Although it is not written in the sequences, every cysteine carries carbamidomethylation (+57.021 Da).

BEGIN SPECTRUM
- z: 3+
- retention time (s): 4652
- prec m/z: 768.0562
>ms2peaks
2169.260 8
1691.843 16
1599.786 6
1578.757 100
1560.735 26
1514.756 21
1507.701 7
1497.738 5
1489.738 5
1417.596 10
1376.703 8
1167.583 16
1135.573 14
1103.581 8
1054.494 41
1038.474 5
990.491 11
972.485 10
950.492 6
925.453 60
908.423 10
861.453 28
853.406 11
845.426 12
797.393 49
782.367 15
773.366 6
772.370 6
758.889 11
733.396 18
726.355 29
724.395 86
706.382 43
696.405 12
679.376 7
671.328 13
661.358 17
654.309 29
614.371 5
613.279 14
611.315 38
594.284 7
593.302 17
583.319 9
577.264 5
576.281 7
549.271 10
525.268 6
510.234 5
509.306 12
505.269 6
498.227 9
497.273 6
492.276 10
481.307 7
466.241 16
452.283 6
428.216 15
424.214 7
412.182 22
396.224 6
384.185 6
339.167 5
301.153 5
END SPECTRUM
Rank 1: SQGPQLIPEGQLEQALM[+15.9949]YQR [99%]
Chemical formula: C99H160N28O33S
Monoisotopic mass: 2301.1423 Da
Precursor error: +1.9 ppm
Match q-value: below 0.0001
Measured neutral mass: 2301.147 Da
Stretches of unproven order: S1-Q5, P8-E9, G10-Q11, Y18-R20
Annotated peaks:
m/z 1578.757: y13
m/z 724.395: b7
m/z 925.453: y7
m/z 797.393: y6
m/z 706.382: b7-H2O
m/z 1054.494: y8
m/z 611.315: b6
m/z 726.355: y5
m/z 654.309: internal PEGQLE
m/z 861.453: y7-CH4SO
m/z 1560.735: y13-H2O
m/z 412.182: internal PEGQ
m/z 1514.756: y13-CH4SO
m/z 733.396: y6-CH4SO
m/z 593.302: b6-H2O
m/z 466.241: y3
m/z 1167.583: y9
m/z 1691.843: y14
m/z 428.216: internal EGQL
m/z 1135.573: b11
m/z 613.279: y4
m/z 696.405: a7
m/z 990.491: b10-NH3
m/z 908.423: y7-NH3
m/z 498.227: b5
m/z 583.319: a6
m/z 1103.581: y9-CH4SO
m/z 594.284: b6-NH3
m/z 950.492: b9
m/z 525.268: internal PEGQL
m/z 452.283: internal PQLI
m/z 396.224: internal GPQL

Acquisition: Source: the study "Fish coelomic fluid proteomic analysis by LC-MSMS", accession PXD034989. The enzyme used for digestion was trypsin. Recorded on timsTOF Pro.